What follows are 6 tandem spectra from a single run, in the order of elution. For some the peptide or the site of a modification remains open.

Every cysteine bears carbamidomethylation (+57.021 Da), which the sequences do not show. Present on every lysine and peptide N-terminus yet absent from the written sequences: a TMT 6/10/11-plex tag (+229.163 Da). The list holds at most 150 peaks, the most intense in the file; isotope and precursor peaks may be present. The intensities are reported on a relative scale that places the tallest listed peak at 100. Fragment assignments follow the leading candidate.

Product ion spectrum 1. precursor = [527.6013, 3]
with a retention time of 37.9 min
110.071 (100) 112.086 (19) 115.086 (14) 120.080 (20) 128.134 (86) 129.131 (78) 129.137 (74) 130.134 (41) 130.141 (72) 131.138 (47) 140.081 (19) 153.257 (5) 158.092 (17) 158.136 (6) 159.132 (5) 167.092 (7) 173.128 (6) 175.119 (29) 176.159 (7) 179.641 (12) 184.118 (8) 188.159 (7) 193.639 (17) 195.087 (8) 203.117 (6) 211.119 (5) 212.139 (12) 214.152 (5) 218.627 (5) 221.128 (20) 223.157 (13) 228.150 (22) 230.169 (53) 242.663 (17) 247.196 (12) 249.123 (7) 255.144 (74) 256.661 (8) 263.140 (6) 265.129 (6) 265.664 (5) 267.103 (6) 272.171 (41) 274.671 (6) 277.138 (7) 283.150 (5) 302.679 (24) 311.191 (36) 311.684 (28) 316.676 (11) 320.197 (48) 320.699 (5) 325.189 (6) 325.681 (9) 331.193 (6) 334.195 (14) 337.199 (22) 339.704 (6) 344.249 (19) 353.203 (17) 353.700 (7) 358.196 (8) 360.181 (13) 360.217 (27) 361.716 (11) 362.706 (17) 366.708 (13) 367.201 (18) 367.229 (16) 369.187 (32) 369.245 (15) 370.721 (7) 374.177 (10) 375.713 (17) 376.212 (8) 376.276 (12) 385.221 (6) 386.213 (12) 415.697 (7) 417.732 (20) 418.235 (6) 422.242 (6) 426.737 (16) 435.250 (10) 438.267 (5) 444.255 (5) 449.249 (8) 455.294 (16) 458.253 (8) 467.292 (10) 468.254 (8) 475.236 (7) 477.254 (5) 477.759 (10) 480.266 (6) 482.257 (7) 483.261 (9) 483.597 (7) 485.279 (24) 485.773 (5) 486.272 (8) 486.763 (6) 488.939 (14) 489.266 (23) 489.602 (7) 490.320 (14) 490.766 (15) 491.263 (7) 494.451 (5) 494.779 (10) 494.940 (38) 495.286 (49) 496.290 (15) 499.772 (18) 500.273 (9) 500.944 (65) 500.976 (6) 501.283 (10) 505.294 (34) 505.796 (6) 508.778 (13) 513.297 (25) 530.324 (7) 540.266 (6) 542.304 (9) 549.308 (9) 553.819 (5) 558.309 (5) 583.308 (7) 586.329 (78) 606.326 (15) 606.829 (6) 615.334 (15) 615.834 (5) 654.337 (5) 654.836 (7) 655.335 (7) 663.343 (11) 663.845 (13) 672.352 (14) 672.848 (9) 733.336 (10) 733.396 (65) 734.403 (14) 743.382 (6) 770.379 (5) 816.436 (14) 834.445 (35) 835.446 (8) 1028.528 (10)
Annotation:
110.071: imm(H)
128.134: tag reporter
586.329: y(5)
129.131: tag reporter
255.144: y(2)-NH3
129.137: tag reporter
130.141: tag reporter
733.396: y(6)
230.169: intact tag
131.138: tag reporter
130.134: tag reporter
272.171: y(2)
494.940: precursor-H3PO4(3+)
834.445: y(7)
369.187: y(3)-NH3
175.119: y(1)
485.279: y(4)
228.150: b(2)-H3PO4(2+)
120.080: imm(F)
221.128: TF-CO internal
112.086: imm(R-NH3)
499.772: b(7)-H3PO4(2+)
367.201: y(6)(2+)
375.713: b(5)-H3PO4(2+)
193.639: b(1)(2+)
158.092: y(1)-NH3
455.294: b(2)-H3PO4
606.326: b(9)-H3PO4(2+)
734.403: y(6)+i
816.436: y(7)-H2O
386.213: y(3)
374.177: b(4)(2+)
1028.528: y(9)
549.308: b(8)-H3PO4(2+)
500.273: b(7)-H3PO4(2+)+i
256.661: b(3)-H3PO4(2+)
358.196: y(6)-H2O(2+)
449.249: b(6)-H3PO4(2+)
376.212: b(5)-H3PO4(2+)+i
195.087: GH internal
468.254: y(4)-NH3
835.446: y(7)+i
167.092: GH-CO internal
415.697: b(5)-H2O(2+)
277.138: b(2)(2+)
249.123: TF internal
606.829: b(9)-H3PO4(2+)+i
325.189: b(4)-H3PO4(2+)
477.254: y(8)-H2O(2+)
Interpretation: RS(ph)GHTFTVNPR
Est. probability: 95%
Alternatives: nothing close

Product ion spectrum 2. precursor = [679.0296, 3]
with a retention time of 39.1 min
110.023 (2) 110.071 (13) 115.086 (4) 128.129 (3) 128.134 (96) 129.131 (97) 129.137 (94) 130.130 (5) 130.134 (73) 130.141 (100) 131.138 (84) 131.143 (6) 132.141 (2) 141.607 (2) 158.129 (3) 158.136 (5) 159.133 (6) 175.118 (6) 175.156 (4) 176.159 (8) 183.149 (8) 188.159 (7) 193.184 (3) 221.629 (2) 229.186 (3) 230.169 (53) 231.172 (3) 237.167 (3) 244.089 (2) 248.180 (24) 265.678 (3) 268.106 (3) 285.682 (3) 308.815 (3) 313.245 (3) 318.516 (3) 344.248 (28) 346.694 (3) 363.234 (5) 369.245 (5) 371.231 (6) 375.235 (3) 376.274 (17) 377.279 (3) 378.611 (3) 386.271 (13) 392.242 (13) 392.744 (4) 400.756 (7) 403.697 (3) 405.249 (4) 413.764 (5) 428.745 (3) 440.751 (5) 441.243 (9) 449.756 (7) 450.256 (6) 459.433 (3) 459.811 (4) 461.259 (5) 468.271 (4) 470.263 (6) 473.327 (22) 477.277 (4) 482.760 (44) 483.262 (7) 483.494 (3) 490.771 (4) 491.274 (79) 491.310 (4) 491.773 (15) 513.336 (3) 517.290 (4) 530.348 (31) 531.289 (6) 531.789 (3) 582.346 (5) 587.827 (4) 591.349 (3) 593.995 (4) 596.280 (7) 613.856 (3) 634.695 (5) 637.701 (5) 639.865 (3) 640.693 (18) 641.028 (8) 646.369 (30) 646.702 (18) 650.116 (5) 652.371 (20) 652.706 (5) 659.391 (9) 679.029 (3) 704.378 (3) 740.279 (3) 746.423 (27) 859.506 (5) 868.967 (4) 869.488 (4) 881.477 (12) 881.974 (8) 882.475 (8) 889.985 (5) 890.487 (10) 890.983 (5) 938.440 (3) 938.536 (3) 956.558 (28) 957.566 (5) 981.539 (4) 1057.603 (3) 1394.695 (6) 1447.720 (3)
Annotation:
130.141: tag reporter
129.131: tag reporter
128.134: tag reporter
129.137: tag reporter
131.138: tag reporter
491.274: b(7)-H3PO4(2+)
130.134: tag reporter
230.169: intact tag
530.348: y(3)
646.369: precursor-H3PO4(3+)
956.558: y(7)
746.423: y(5)
473.327: y(2)
646.702: precursor-H3PO4(3+)+i
376.274: y(1)
491.773: b(7)-H3PO4(2+)+i
392.242: b(5)(2+)
386.271: b(1)
881.477: b(6)-NH3
659.391: y(4)
441.243: b(6)-NH3(2+)
882.475: b(6)-NH3+i
449.756: b(6)(2+)
131.143: tag reporter
450.256: b(6)(2+)+i
957.566: y(7)+i
859.506: y(6)
440.751: b(6)-H2O(2+)
130.130: tag reporter
392.744: b(5)(2+)+i
981.539: b(7)-H3PO4
679.029: precursor(3+)
265.678: y(3)(2+)
237.167: y(2)(2+)
128.129: tag reporter
1447.720: y(11)-H2O
377.279: y(1)+i
231.172: intact tag+i
704.378: b(11)-H3PO4(2+)
285.682: b(3)(2+)
132.141: tag reporter+i
Interpretation: RPSGRDT(ph)PISEGPK
Est. probability: 99%
Alternatives: nothing close

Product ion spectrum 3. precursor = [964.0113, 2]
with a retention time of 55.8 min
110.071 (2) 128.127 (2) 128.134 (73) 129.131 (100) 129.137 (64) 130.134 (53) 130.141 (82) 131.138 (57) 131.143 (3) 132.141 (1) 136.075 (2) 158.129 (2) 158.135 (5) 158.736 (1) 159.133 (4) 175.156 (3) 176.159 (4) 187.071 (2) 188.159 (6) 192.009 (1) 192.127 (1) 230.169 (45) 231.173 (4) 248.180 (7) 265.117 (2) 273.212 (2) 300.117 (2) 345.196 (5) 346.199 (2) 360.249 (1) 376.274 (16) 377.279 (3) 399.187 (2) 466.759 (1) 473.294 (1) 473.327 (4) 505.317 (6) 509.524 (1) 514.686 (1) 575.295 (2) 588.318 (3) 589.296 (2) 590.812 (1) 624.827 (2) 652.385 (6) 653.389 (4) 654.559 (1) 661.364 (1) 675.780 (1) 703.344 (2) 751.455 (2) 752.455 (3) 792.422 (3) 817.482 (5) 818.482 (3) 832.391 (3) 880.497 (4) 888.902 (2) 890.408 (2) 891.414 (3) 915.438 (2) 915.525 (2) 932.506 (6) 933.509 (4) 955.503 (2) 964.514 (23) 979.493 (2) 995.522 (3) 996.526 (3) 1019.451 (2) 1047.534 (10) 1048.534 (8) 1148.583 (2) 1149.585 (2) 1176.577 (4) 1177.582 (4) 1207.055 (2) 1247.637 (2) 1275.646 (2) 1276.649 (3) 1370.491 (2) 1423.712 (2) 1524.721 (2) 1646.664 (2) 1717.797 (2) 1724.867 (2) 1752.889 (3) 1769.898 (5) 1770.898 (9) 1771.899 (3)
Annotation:
129.131: tag reporter
130.141: tag reporter
128.134: tag reporter
129.137: tag reporter
131.138: tag reporter
130.134: tag reporter
230.169: intact tag
376.274: y(1)
1047.534: b(5)
1048.534: b(5)+i
652.385: y(3)
505.317: y(2)
932.506: b(4)
345.196: b(1)
817.482: b(3)
1176.577: b(6)
880.497: y(5)
1177.582: b(6)+i
933.509: b(4)+i
653.389: y(3)+i
231.173: intact tag+i
996.526: y(6)+i
995.522: y(6)
818.482: b(3)+i
131.143: tag reporter
1276.649: b(7)+i
377.279: y(1)+i
588.318: KDD internal
703.344: b(8)-NH3(2+)
751.455: y(4)
1275.646: b(7)
1149.585: a(6)+i
955.503: precursor-NH3(2+)
1148.583: a(6)
128.127: tag reporter
346.199: b(1)+i
132.141: tag reporter+i
Interpretation: DKDDDEVFEK
Est. probability: 90%
Alternatives: nothing close

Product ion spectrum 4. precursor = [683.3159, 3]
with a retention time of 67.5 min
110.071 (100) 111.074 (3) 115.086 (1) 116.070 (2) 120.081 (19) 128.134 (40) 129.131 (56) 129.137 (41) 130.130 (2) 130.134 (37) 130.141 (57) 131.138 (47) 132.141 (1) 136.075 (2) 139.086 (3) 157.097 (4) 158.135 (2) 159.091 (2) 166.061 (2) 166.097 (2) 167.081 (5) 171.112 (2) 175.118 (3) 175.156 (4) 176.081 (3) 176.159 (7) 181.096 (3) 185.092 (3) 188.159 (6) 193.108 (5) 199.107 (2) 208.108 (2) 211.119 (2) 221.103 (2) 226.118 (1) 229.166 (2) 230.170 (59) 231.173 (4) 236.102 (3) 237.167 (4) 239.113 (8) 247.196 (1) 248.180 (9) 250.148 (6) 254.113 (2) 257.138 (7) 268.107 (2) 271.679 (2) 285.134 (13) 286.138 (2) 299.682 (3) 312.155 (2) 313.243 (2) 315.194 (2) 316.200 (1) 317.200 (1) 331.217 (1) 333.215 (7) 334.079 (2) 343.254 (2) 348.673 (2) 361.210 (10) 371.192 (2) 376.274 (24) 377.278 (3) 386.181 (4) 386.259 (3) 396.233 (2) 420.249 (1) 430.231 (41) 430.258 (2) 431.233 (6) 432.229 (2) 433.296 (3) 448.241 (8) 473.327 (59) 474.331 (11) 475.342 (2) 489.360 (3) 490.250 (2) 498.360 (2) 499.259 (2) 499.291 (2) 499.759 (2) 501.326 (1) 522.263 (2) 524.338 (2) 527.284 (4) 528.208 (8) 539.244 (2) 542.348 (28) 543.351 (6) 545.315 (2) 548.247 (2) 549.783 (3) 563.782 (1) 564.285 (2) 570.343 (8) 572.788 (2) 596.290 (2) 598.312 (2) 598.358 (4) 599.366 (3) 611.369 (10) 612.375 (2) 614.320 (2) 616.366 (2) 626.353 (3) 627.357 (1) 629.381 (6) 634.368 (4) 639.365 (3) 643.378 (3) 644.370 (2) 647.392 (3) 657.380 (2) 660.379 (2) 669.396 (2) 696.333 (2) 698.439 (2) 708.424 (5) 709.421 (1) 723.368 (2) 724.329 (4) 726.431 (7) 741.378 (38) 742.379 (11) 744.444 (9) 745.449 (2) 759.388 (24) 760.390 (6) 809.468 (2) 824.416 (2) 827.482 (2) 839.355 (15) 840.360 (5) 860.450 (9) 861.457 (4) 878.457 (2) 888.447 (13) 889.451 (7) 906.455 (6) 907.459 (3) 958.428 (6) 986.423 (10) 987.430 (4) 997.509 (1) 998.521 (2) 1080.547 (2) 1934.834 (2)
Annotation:
110.071: imm(H)
473.327: y(2)
230.170: intact tag
130.141: tag reporter
129.131: tag reporter
131.138: tag reporter
430.231: b(2)-H3PO4
129.137: tag reporter
128.134: tag reporter
741.378: b(5)-H3PO4
130.134: tag reporter
542.348: y(3)-H3PO4
376.274: y(1)
120.081: imm(F)
839.355: b(5)
888.447: b(6)-H3PO4
285.134: FH internal
742.379: b(5)-H3PO4+i
474.331: y(2)+i
361.210: b(1)
986.423: b(6)
528.208: b(2)
239.113: HT internal
726.431: y(5)-H3PO4
889.451: b(6)-H3PO4+i
257.138: FH-CO internal
333.215: a(1)
543.351: y(3)-H3PO4+i
629.381: y(4)-H3PO4
431.233: b(2)-H3PO4+i
958.428: a(6)
167.081: PS-H2O internal
840.360: b(5)+i
157.097: PS-CO internal
987.430: b(6)+i
527.284: b(3)-H3PO4
724.329: b(4)
231.173: intact tag+i
386.181: FHT internal
237.167: y(2)(2+)
181.096: TP-H2O internal
377.278: y(1)+i
626.353: b(4)-H3PO4
111.074: imm(H)+i
185.092: PS internal
171.112: TP-CO internal
824.416: y(5)
827.482: y(6)-H3PO4
696.333: a(4)
315.194: y(4)-H3PO4(2+)
199.107: TP internal
312.155: y(3)-NH3(2+)
130.130: tag reporter
596.290: y(8)-H2O(2+)
286.138: TPS internal
271.679: y(3)-H3PO4(2+)
221.103: HT-H2O internal
211.119: HT-CO internal
564.285: b(8)-H3PO4(2+)+i
627.357: b(4)-H3PO4+i
132.141: tag reporter+i
563.782: b(8)-H3PO4(2+)
Interpretation: MS(ph)PVDFHTPSS(ph)PK
Est. probability: 70%
Alternatives: MS(ph)PVDFHT(ph)PSSPK (confidence 30%)
Same sequence; the site is what is uncertain.

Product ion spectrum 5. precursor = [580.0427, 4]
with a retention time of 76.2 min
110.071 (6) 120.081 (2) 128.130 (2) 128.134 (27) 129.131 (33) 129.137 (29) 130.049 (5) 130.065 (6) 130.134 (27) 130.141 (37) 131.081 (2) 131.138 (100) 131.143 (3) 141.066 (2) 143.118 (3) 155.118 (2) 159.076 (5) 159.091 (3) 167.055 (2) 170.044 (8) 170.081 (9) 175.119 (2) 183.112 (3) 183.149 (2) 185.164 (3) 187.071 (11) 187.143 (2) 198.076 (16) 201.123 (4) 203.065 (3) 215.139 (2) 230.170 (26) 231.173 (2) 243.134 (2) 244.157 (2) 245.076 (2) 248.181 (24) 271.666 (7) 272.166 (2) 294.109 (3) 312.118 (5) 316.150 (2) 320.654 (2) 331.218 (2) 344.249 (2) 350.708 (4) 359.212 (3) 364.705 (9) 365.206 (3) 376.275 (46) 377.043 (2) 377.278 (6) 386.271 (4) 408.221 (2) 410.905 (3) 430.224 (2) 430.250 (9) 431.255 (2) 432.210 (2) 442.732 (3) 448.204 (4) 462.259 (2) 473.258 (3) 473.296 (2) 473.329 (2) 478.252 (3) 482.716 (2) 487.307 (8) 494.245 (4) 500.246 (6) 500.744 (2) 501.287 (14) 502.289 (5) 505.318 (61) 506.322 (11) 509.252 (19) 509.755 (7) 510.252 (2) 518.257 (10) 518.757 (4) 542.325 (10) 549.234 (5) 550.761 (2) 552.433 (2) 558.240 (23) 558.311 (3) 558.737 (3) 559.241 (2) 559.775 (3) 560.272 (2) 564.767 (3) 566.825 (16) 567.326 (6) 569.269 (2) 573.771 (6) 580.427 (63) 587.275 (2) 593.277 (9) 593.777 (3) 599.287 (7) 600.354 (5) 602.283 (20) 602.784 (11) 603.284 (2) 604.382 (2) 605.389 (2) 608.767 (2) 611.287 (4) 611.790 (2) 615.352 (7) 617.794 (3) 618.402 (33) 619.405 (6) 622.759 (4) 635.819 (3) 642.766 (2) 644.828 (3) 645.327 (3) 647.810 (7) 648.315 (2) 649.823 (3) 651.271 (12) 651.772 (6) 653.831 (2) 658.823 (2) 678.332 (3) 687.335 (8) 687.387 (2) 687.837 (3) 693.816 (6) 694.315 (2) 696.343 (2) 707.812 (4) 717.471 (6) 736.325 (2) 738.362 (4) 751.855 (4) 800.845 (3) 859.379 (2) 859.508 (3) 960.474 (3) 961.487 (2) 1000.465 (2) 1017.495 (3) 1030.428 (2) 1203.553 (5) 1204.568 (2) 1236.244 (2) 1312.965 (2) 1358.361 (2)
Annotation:
131.138: tag reporter
505.318: y(2)
376.275: y(1)
130.141: tag reporter
618.402: y(3)
129.131: tag reporter
129.137: tag reporter
130.134: tag reporter
128.134: tag reporter
230.170: intact tag
558.240: b(7)(2+)
602.283: b(9)-H3PO4(2+)
509.252: b(7)-H3PO4(2+)
651.271: b(9)(2+)
602.784: b(9)-H3PO4(2+)+i
187.071: EG internal
506.322: y(2)+i
542.325: b(3)-H3PO4
364.705: b(4)-H3PO4(2+)
687.335: b(11)-H3PO4(2+)
487.307: y(2)-H2O
271.666: b(3)-H3PO4(2+)
509.755: b(7)-H3PO4(2+)+i
651.772: b(9)(2+)+i
573.771: b(8)-H3PO4(2+)
619.405: y(3)+i
377.278: y(1)+i
717.471: y(4)
1203.553: b(9)-H3PO4
549.234: b(7)-H2O(2+)
159.076: EG-CO internal
448.204: b(5)-H2O(2+)
386.271: b(1)
751.855: b(12)-H3PO4(2+)
622.759: b(8)(2+)
707.812: b(10)(2+)
365.206: b(4)-H3PO4(2+)+i
131.143: tag reporter
1017.495: b(7)-H3PO4
687.837: b(11)-H3PO4(2+)+i
800.845: b(12)(2+)
558.737: b(7)(2+)+i
203.065: SD internal
159.091: imm(W)
244.157: y(2)-H2O(2+)
272.166: b(3)-H3PO4(2+)+i
215.139: LE-CO internal
510.252: b(7)-H3PO4(2+)+2i
559.241: b(7)(2+)+2i
128.130: tag reporter
603.284: b(9)-H3PO4(2+)+2i
408.221: b(5)-H3PO4(2+)
736.325: b(11)(2+)
658.823: b(10)-H3PO4(2+)
231.173: intact tag+i
320.654: b(3)(2+)
243.134: LE internal
245.076: DE internal
Interpretation: RSS(ph)WSSDEGIGEVLEK
Est. probability: 85%
Alternatives: RS(ph)SWSSDEGIGEVLEK (confidence 15%)
Same sequence; the site is what is uncertain.

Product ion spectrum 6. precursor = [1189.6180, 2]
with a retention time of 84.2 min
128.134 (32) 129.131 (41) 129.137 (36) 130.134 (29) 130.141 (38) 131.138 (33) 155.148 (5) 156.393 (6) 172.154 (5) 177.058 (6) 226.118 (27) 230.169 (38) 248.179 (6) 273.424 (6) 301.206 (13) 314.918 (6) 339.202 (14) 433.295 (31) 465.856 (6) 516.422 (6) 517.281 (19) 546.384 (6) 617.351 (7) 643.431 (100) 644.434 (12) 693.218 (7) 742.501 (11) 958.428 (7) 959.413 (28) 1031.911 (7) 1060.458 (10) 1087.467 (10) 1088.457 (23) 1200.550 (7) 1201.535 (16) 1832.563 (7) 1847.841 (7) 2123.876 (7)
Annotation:
643.431: y(4)
129.131: tag reporter
230.169: intact tag
130.141: tag reporter
129.137: tag reporter
131.138: tag reporter
128.134: tag reporter
433.295: y(2)
130.134: tag reporter
226.118: PQ internal
339.202: IPQ internal
301.206: b(1)
644.434: y(4)+i
742.501: y(5)
1087.467: b(8)-H3PO4
958.428: b(7)-H3PO4
1200.550: b(9)-H3PO4
546.384: y(3)
Interpretation: ATNES(ph)EDEIPQLVPIGK
Est. probability: 80%
Alternatives: AT(ph)NESEDEIPQLVPIGK (confidence 20%)
Same sequence; the site is what is uncertain.

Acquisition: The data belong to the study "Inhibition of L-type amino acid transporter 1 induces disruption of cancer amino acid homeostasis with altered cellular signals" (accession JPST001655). The sample was prepared from Homo sapiens. Phosphoproteomics of three human biliary tract cancer cell lines treated briefly with the LAT1 inhibitor JPH203 versus untreated controls. Cells were treated for 15 or 30 minutes to find immediate phosphorylation signaling changes. The sample: material: biliary tract cancer cells; strain: KKU-100; time: 30 min; extract: Fe(III)-IMAC phosphopeptide enrichment. Protease: trypsin. Instrument for these spectra: Q Exactive.